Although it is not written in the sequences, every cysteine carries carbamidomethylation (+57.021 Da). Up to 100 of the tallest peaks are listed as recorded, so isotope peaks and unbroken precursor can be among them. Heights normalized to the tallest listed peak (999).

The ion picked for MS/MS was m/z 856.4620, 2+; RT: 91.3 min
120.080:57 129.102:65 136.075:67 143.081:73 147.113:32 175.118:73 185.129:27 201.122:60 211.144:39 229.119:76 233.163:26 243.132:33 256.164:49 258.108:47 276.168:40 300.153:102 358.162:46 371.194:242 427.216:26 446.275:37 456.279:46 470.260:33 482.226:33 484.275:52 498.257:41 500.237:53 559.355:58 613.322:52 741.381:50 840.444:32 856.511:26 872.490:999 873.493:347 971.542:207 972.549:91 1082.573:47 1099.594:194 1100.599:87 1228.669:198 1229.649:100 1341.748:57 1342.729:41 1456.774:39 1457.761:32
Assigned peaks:
mz,ion
175.118,y1
276.168,y2
446.275,y4
559.355,y5
872.490,y8
971.542,y9
1099.594,y10
1228.669,y11
1341.748,y12
1456.774,y13
143.081,b2
256.164,b3
371.194,b4
484.275,b5
613.322,b6
741.381,b7
840.444,b8
1082.573,y10-NH3
185.129,int(AL)
229.119,int(LD)
258.108,int(EQ)
358.162,int(DLE)
470.260,int(LEQV)
498.257,int(PSELA)
873.493,y8 iso1
972.549,y9 iso1
1100.599,y10 iso1
Proposed peptides: {"AALDLEQVPSELAVTR": "99%"}
PTMs: none
Formula: C74H126N20O26
Mass error: -3.4 ppm
Intensity explained: 80%
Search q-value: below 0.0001

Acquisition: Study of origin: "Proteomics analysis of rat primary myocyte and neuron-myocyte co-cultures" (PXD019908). Sampled organism(s): Rattus norvegicus. Cell lysates run briefly into SDS-PAGE, in-gel reduction, alkylation and trypsin digestion; nanoLC on 50 cm C18 column with 2 h gradient, Q Exactive label-free DDA. Proteolytic enzyme: trypsin. Which instrument? Q Exactive.